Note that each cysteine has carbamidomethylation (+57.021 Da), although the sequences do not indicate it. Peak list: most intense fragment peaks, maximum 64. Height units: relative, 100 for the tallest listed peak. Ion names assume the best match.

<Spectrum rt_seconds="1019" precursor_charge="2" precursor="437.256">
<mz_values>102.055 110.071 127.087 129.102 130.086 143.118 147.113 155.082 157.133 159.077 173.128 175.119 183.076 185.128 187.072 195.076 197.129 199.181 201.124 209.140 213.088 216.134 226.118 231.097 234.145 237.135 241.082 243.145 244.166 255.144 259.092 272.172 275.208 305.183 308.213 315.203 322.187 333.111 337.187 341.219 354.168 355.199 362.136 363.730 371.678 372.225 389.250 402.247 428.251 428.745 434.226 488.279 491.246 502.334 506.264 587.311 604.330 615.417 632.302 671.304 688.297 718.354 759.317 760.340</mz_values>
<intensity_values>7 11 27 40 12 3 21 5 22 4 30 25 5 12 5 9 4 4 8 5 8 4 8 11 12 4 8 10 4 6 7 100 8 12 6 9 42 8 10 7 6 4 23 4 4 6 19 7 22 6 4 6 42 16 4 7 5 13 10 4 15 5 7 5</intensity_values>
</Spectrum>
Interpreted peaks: y1 +K (147.113) | y2 +K (275.208) | y3 +N (389.250) | y4 +I (502.334) | y5 +L (615.417) | y5^2 (308.213) | b2 +EE (259.092) | y1-18 (129.102) | y1-17 (130.086) | y3-17 (372.225) | y6-18^2 (363.730) | b2-18 (241.082) | b3-18 (354.168) | b6-18^2 (355.199) | a1 (102.055) | a2 (231.097) | precursor-18^2 (428.251) | precursor-17^2 (428.745) | int. LIN (341.219)
Top candidate: EELINKK
Confidence: moderate, 70%
Close rivals: EEILNKK - very low, 30%
Precursor neutral mass: 872.497 Da

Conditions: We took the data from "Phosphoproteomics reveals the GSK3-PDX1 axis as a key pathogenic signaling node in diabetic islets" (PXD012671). The study covers Homo sapiens and Mus musculus. SDC lysis, single-step reduction/alkylation, tryptic digestion (iST); phosphopeptides enriched with TiO2 (EasyPhos); single-run LC-MS/MS without prefractionation on Q Exactive. Recorded for this sample: material: pancreatic islets. Proteins were digested with trypsin. Fragmentation by HCD; spectra measured on Q Exactive.